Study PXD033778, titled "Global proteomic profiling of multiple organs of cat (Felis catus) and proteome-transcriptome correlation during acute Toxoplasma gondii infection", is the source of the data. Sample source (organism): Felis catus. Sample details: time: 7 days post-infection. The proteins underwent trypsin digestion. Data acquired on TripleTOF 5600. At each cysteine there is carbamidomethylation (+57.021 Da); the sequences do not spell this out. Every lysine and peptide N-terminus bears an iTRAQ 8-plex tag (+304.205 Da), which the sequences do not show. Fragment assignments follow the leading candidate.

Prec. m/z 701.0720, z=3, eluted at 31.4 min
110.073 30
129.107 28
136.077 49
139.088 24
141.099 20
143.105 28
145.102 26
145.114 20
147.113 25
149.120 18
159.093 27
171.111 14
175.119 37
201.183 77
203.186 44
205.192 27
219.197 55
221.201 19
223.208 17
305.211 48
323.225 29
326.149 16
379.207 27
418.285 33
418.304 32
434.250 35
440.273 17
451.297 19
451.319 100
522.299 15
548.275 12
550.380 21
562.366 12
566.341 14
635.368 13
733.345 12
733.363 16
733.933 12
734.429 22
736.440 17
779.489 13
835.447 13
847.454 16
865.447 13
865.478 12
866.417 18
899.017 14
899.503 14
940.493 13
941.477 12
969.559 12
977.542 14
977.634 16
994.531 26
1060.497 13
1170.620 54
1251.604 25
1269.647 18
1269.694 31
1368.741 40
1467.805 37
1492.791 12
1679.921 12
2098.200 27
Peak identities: 175.119 y1; 305.211 cleaved tag; 418.304 b1; 522.299 y4; 733.933 b7 2+; 736.440 y6; 847.454 y7-H2O; 865.478 y7; 994.531 y8; 1251.604 y10
Top candidate: LKQEEETLSFIR
Estimated confidence: probable
Also possible: -
Modifications: only the fixed ones
Formula: C80[13C]14H157N23[15N]2O28
Precursor mass error: -4.7 ppm
Share of listed intensity explained: 15%
Cleavages seen: 8 of 11
Protein match: Exocyst complex component 7 (EXOC7, A0ABI7XY91)
Residues: 58-69
Stretches of unproven order: Q3-E4, S9-I11